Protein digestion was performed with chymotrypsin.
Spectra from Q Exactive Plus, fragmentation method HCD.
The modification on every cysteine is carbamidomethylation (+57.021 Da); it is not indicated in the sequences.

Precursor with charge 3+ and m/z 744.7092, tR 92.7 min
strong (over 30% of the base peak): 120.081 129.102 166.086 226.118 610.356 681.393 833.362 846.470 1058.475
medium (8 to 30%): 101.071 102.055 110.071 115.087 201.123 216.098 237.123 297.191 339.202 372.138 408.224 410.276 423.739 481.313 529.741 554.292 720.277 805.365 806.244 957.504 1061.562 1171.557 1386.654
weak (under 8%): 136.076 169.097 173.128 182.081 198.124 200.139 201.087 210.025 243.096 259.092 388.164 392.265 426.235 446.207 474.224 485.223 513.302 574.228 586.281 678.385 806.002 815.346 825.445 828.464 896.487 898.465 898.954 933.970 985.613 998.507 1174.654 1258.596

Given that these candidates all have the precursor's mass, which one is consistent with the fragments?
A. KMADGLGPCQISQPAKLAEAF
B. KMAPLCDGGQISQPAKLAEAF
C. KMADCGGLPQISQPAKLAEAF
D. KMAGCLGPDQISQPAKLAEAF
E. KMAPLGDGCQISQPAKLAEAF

Option C. Per candidate, the matched b and y ions number 17 for A, 16 for B, 19 for C, 16 for D and 16 for E.

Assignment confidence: 99%
Peaks accounted for: 101.071 -> Imm-Q, 102.055 -> Imm-E, 120.081 -> Imm-F, 166.086 -> y1, 169.097 -> internal-PA, 173.128 -> internal-IS-CO, 198.124 -> internal-PQ-CO, 200.139 -> internal-AK, 201.087 -> internal-AE, 201.123 -> internal-IS, 216.098 -> internal-SQ, 226.118 -> internal-PQ, 237.123 -> y2, 297.191 -> internal-PAK, 339.202 -> internal-LPQ, 388.164 -> internal-CGGL, 410.276 -> internal-PAKL, 423.739 -> y8^2, 426.235 -> internal-PQIS, 446.207 -> b4, 481.313 -> internal-PAKLA, 529.741 -> b10^2, 554.292 -> internal-PQISQ, 586.281 -> b11^2, 610.356 -> internal-PAKLAE, 678.385 -> y6, 720.277 -> b7, 805.365 -> a8, 815.346 -> b8-H2O, 828.464 -> y8-H2O, 833.362 -> b8, 846.470 -> y8, 898.465 -> b17^2, 933.970 -> b18^2, 957.504 -> y9-NH3, 998.507 -> b19^2, 1058.475 -> b10, 1061.562 -> y10, 1171.557 -> b11, 1174.654 -> y11, 1258.596 -> b12, 1386.654 -> b13